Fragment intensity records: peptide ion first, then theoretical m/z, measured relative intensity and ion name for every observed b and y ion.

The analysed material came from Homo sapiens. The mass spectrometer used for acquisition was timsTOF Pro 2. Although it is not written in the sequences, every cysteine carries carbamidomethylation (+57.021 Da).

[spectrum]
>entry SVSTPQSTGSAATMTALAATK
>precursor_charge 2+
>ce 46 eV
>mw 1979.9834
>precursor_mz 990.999
MZ=375.187|INT=9198 [b4]
MZ=390.235|INT=7597 [y4]
MZ=574.356|INT=6298 [y6]
MZ=675.404|INT=3300 [y7]
MZ=687.331|INT=3300 [b7]
MZ=932.432|INT=6401 [b10]
MZ=978.529|INT=5898 [y10]
MZ=1193.620|INT=3999 [y13]
MZ=1294.667|INT=3899 [y14]
MZ=1381.699|INT=9999 [y15]

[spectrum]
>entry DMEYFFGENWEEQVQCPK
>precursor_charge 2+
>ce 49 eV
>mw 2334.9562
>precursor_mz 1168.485
MZ=244.166|INT=6557 [y2]
MZ=376.117|INT=4277 [b3]
MZ=404.196|INT=8276 [y3]
MZ=532.255|INT=6889 [y4]
MZ=539.181|INT=9442 [b4]
MZ=631.323|INT=9945 [y5]
MZ=686.249|INT=5112 [b5]
MZ=759.382|INT=4389 [y6]
MZ=833.317|INT=5556 [b6]
MZ=888.424|INT=2333 [y7]
MZ=890.339|INT=2888 [b7]
MZ=1017.467|INT=3056 [y8]
MZ=1019.382|INT=4665 [b8]
MZ=1133.424|INT=2888 [b9]
MZ=1203.546|INT=9774 [y9]
MZ=1317.589|INT=9999 [y10]
MZ=1319.504|INT=2221 [b10]
MZ=1446.632|INT=3332 [y11]
MZ=1503.653|INT=3222 [y12]
MZ=1577.589|INT=2110 [b12]
MZ=1650.722|INT=7997 [y13]

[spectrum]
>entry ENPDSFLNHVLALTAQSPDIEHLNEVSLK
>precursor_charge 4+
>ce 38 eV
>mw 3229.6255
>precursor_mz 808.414
MZ=244.093|INT=2898 [b2]
MZ=446.297|INT=1979 [y4]
MZ=591.330|INT=3923 [y10^2]
MZ=633.809|INT=3252 [b11^2]
MZ=689.383|INT=2827 [y6]
MZ=725.870|INT=3003 [b13^2]
MZ=740.886|INT=2790 [y13^2]
MZ=802.467|INT=4770 [y7]
MZ=803.357|INT=1555 [b7]
MZ=804.915|INT=9999 [y14^2]
MZ=840.434|INT=1695 [y15^2]
MZ=890.957|INT=3640 [y16^2]
MZ=939.526|INT=1413 [y8]
MZ=947.499|INT=2614 [y17^2]
MZ=983.018|INT=2014 [y18^2]
MZ=1025.497|INT=813 [b19^2]
MZ=1039.560|INT=2932 [y19^2]
MZ=1068.568|INT=636 [y9]
MZ=1089.094|INT=4133 [y20^2]
MZ=1181.652|INT=2402 [y10]
MZ=1393.732|INT=1695 [y12]

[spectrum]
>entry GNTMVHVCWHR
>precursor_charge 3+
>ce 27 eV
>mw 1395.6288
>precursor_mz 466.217
MZ=312.178|INT=7094 [y2]
MZ=447.711|INT=7177 [y6^2]
MZ=497.245|INT=9999 [y7^2]
MZ=498.257|INT=6127 [y3]
MZ=562.766|INT=8466 [y8^2]
MZ=658.288|INT=4033 [y4]
MZ=757.356|INT=4194 [y5]
MZ=894.415|INT=6127 [y6]
MZ=993.484|INT=5727 [y7]
MZ=1339.615|INT=726 [y10]

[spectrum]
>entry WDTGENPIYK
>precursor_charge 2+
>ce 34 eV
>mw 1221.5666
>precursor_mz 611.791
MZ=302.114|INT=4038 [b2]
MZ=310.176|INT=3410 [y2]
MZ=403.161|INT=3491 [b3]
MZ=423.260|INT=3371 [y3]
MZ=520.313|INT=3608 [y4]
MZ=589.225|INT=1372 [b5]
MZ=634.356|INT=5019 [y5]
MZ=703.268|INT=2157 [b6]
MZ=763.398|INT=4157 [y6]
MZ=800.321|INT=2353 [b7]
MZ=820.420|INT=4626 [y7]
MZ=913.405|INT=3254 [b8]
MZ=921.468|INT=9999 [y8]
MZ=1036.495|INT=4157 [y9]
MZ=1076.468|INT=784 [b9]

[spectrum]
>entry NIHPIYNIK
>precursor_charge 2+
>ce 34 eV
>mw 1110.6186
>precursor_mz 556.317
MZ=260.197|INT=2590 [y2]
MZ=365.193|INT=7323 [b3]
MZ=374.240|INT=3098 [y3]
MZ=537.303|INT=2479 [y4]
MZ=575.330|INT=3493 [b5]
MZ=650.387|INT=1691 [y5]
MZ=738.393|INT=2563 [b6]
MZ=747.440|INT=9999 [y6]
MZ=852.436|INT=1747 [b7]
MZ=884.499|INT=4731 [y7]
MZ=965.520|INT=1183 [b8]

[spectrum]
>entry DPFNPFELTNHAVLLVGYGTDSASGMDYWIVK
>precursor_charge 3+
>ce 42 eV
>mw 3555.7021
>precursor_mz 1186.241
MZ=359.265|INT=3386 [y3]
MZ=474.198|INT=3266 [b4]
MZ=545.345|INT=1976 [y4]
MZ=692.320|INT=2419 [b12^2]
MZ=708.408|INT=3427 [y5]
MZ=741.854|INT=3669 [b13^2]
MZ=765.351|INT=2822 [y14^2]
MZ=798.396|INT=3791 [b14^2]
MZ=823.435|INT=3466 [y6]
MZ=854.938|INT=9999 [b15^2]
MZ=904.473|INT=5727 [b16^2]
MZ=932.983|INT=3628 [b17^2]
MZ=981.469|INT=2459 [y18^2]
MZ=1011.497|INT=3305 [y8]
MZ=1014.515|INT=4072 [b18^2]
MZ=1038.011|INT=2944 [y19^2]
MZ=1043.026|INT=4436 [b19^2]
MZ=1093.549|INT=1250 [b20^2]
MZ=1098.529|INT=2419 [y9]
MZ=1151.063|INT=1572 [b21^2]
MZ=1169.566|INT=2218 [y10]
MZ=1194.579|INT=403 [b22^2]
MZ=1230.098|INT=3225 [b23^2]
MZ=1273.614|INT=2379 [b24^2]
MZ=1367.645|INT=1451 [b26^2]
MZ=1371.625|INT=2218 [y12]
MZ=1425.158|INT=3872 [b27^2]
MZ=1472.673|INT=1451 [y13]
MZ=1529.694|INT=2500 [y14]

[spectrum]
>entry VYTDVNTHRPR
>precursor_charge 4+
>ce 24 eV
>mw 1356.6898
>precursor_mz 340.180
MZ=283.169|INT=5668 [y4^2]
MZ=390.715|INT=9999 [y6^2]
MZ=428.273|INT=3169 [y3]
MZ=440.249|INT=4375 [y7^2]
MZ=497.762|INT=8437 [y8^2]
MZ=548.286|INT=2856 [y9^2]
MZ=565.332|INT=2590 [y4]
MZ=666.379|INT=3259 [y5]
MZ=780.422|INT=1830 [y6]

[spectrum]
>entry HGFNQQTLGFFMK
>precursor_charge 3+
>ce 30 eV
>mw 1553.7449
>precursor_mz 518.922
MZ=278.153|INT=2375 [y2]
MZ=292.632|INT=2480 [b5^2]
MZ=342.156|INT=9999 [b3]
MZ=356.662|INT=2350 [b6^2]
MZ=425.222|INT=1749 [y3]
MZ=456.199|INT=1618 [b4]
MZ=492.238|INT=2088 [b9^2]
MZ=572.290|INT=1854 [y4]
MZ=584.258|INT=2036 [b5]
MZ=607.305|INT=1827 [y10^2]
MZ=629.312|INT=6474 [y5]
MZ=709.350|INT=2793 [y12^2]
MZ=712.316|INT=1854 [b6]
MZ=742.396|INT=4648 [y6]
MZ=813.364|INT=1723 [b7]
MZ=843.443|INT=2167 [y7]
MZ=971.502|INT=1357 [y8]
MZ=983.469|INT=1410 [b9]

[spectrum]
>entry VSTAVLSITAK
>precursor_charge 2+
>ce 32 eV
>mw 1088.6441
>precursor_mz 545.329
MZ=288.155|INT=4072 [b3]
MZ=319.198|INT=2946 [y3]
MZ=432.282|INT=1192 [y4]
MZ=519.314|INT=1854 [y5]
MZ=571.345|INT=2881 [b6]
MZ=632.398|INT=9999 [y6]
MZ=731.466|INT=3410 [y7]
MZ=802.503|INT=4138 [y8]
MZ=903.551|INT=4899 [y9]
MZ=990.583|INT=3674 [y10]

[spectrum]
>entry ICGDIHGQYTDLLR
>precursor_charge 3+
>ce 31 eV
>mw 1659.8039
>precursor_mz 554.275
MZ=401.287|INT=6918 [y3]
MZ=446.170|INT=3999 [b4]
MZ=516.314|INT=3784 [y4]
MZ=551.786|INT=5947 [y9^2]
MZ=559.254|INT=3513 [b5]
MZ=608.328|INT=7294 [y10^2]
MZ=617.362|INT=5839 [y5]
MZ=665.841|INT=6650 [y11^2]
MZ=694.352|INT=3405 [y12^2]
MZ=743.853|INT=7675 [b13^2]
MZ=774.367|INT=9189 [y13^2]
MZ=780.425|INT=5029 [y6]
MZ=908.484|INT=2217 [y7]
MZ=965.505|INT=9999 [y8]
MZ=1102.564|INT=4377 [y9]
MZ=1260.531|INT=3188 [b11]